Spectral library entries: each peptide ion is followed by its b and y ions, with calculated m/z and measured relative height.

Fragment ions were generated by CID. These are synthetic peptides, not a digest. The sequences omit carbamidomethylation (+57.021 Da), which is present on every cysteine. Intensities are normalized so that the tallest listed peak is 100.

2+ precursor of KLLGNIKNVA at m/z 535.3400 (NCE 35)
189.123 <3> "y2"
242.186 <8> "b2"
272.676 <1> "y5++"
303.166 <3> "y3"
320.213 <2> "b6++"
329.698 <1> "y6++"
355.270 <12> "b3"
358.208 <1> "y7++"
384.261 <3> "b7++"
412.292 <5> "b4"
414.751 <2> "y8++"
431.261 <13> "y4"
441.282 <23> "b8++"
471.293 <1> "y9++"
490.816 <100> "b9++"
526.335 <30> "b5"
544.345 <4> "y5"
639.419 <39> "b6"
658.388 <4> "y6"
715.410 <22> "y7"
767.514 <60> "b7"
828.494 <42> "y8"
881.557 <6> "b8"
941.578 <28> "y9"
980.625 <1> "b9"

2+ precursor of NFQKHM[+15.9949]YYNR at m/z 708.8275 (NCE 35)
262.119 <7> "b2"
289.162 <3> "y2"
328.169 <1> "b5++"
381.666 <1> "y5++"
390.177 <29> "b3"
450.195 <5> "y6++"
452.225 <9> "y3"
483.219 <2> "b7++"
514.243 <4> "y7++"
518.272 <9> "b4"
578.272 <11> "y8++"
615.289 <16> "y4"
651.806 <10> "y9++"
655.331 <10> "b5"
762.324 <24> "y5"
802.366 <7> "b6"
899.383 <100> "y6"
965.430 <6> "b7"
1027.478 <27> "y7"
1128.493 <4> "b8"
1155.536 <6> "y8"
1242.536 <3> "b9"
1302.605 <1> "y9"

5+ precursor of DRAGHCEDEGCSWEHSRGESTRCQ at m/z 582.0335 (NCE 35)
172.090 <1> "b3++"
232.108 <1> "y3++"
233.099 <1> "b6+++"
269.130 <18> "b5++"
272.135 <5> "b2"
276.114 <2> "b7+++"
307.107 <4> "y2"
314.456 <3> "b8+++"
326.148 <4> "y5++"
343.172 <3> "b3"
349.145 <23> "b6++"
357.470 <4> "b9+++"
376.477 <2> "b10+++"
400.194 <16> "b4"
406.520 <49> "y10+++"
413.667 <37> "b7++"
419.180 <4> "y7++"
449.534 <8> "y11+++"
463.208 <10> "y3"
497.230 <15> "y8++"
511.560 <31> "y12+++"
520.858 <16> "b13+++"
535.701 <26> "b9++"
537.253 <90> "b5"
540.571 <60> "y13+++"
540.746 <60> "y9++"
563.872 <87> "b14+++"
564.212 <87> "b10++"
564.256 <87> "y4"
593.914 <71> "y14+++"
609.276 <100> "y10++"
609.558 <100> "b15+++"
612.922 <38> "y15+++"
638.569 <10> "b16+++"
644.227 <54> "b11++"
651.288 <48> "y5"
655.936 <36> "y16+++"
673.797 <100> "y11++"
687.744 <33> "b12++"
690.603 <23> "b17+++"
694.278 <45> "y17+++"
697.283 <15> "b6"
709.610 <8> "b18+++"
737.292 <51> "y18+++"
752.624 <7> "b19+++"
766.837 <75> "y12++"
780.331 <19> "y6"
780.783 <19> "b13++"
781.635 <24> "b20+++"
790.636 <63> "y19+++"
810.353 <54> "y13++"
815.317 <6> "b21+++"
826.326 <8> "b7"
836.322 <9> "y20+++"
837.352 <9> "y7"
845.304 <16> "b14++"
855.329 <2> "y21+++"
867.351 <2> "b22+++"
890.368 <9> "y14++"
913.834 <2> "b15++"
918.879 <16> "y15++"
920.695 <9> "b23+++"
941.353 <5> "b8"
957.350 <1> "b16++"
983.400 <6> "y16++"
993.453 <1> "y8"
1035.401 <2> "b17++"
1040.913 <5> "y17++"
1070.396 <2> "b9"
1080.485 <1> "y9"
1105.435 <1> "y18++"
1127.417 <2> "b10"
1128.432 <1> "b19++"
1185.450 <1> "y19++"
1217.544 <1> "y10"
1282.490 <1> "y21++"
1287.448 <1> "b11"
1318.009 <1> "y22++"
1346.587 <1> "y11"
1374.480 <1> "b12"
1380.538 <1> "b23++"
1619.698 <1> "y13"

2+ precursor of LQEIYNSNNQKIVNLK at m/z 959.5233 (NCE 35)
371.193 <41> "b3"
374.240 <38> "y3"
473.308 <59> "y4"
484.277 <21> "b4"
579.336 <2> "y10++"
586.392 <43> "y5"
636.357 <12> "y11++"
647.340 <11> "b5"
666.831 <1> "b11++"
714.487 <34> "y6"
717.889 <24> "y12++"
723.373 <6> "b12++"
761.383 <8> "b6"
772.907 <4> "b13++"
774.431 <81> "y13++"
829.928 <41> "b14++"
838.952 <100> "y14++"
842.546 <13> "y7"
848.415 <6> "b7"
886.471 <38> "b15++"
902.981 <14> "y15++"
962.458 <3> "b8"
1070.632 <31> "y9"
1076.501 <7> "b9"
1157.664 <73> "y10"
1204.559 <14> "b10"
1271.707 <94> "y11"
1332.654 <15> "b11"
1434.770 <80> "y12"
1445.738 <46> "b12"
1544.807 <47> "b13"
1547.854 <14> "y13"
1658.850 <14> "b14"
1676.897 <11> "y14"
1771.934 <4> "b15"
1804.955 <1> "y15"

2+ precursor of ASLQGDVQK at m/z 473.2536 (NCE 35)
147.113 <5> "y1"
159.076 <3> "b2"
245.137 <1> "y4++"
272.160 <6> "b3"
275.171 <4> "y2"
337.677 <5> "y6++"
374.240 <8> "y3"
394.219 <100> "y7++"
400.219 <19> "b4"
437.735 <13> "y8++"
457.241 <3> "b5"
489.267 <7> "y4"
546.288 <86> "y5"
572.267 <4> "b6"
671.336 <4> "b7"
674.347 <60> "y6"
787.431 <16> "y7"
799.394 <13> "b8"
874.463 <2> "y8"

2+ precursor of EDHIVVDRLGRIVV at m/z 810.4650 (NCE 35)
382.136 <3> "b3"
406.777 <1> "y7++"
464.290 <1> "y8++"
486.340 <1> "y4"
495.220 <3> "b4"
513.825 <1> "y9++"
539.288 <1> "b9++"
543.361 <2> "y5"
563.359 <1> "y10++"
594.288 <4> "b5"
645.849 <4> "b11++"
656.445 <3> "y6"
688.430 <100> "y12++"
693.357 <16> "b6"
702.391 <4> "b12++"
745.944 <5> "y13++"
751.926 <8> "b13++"
812.547 <1> "y7"
927.573 <1> "y8"
964.485 <1> "b8"
1026.642 <1> "y9"
1077.569 <1> "b9"
1125.710 <1> "y10"
1134.590 <1> "b10"
1238.794 <1> "y11"
1290.691 <1> "b11"
1375.853 <1> "y12"

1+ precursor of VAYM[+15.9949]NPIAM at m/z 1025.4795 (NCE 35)
334.176 <1> "b3"
334.180 <1> "y3"
431.232 <8> "y4"
481.212 <4> "b4"
545.275 <8> "y5"
595.254 <16> "b5"
692.307 <8> "b6"
692.311 <8> "y6"
805.391 <24> "b7"
855.374 <12> "y7"
876.428 <100> "b8"
926.411 <2> "y8"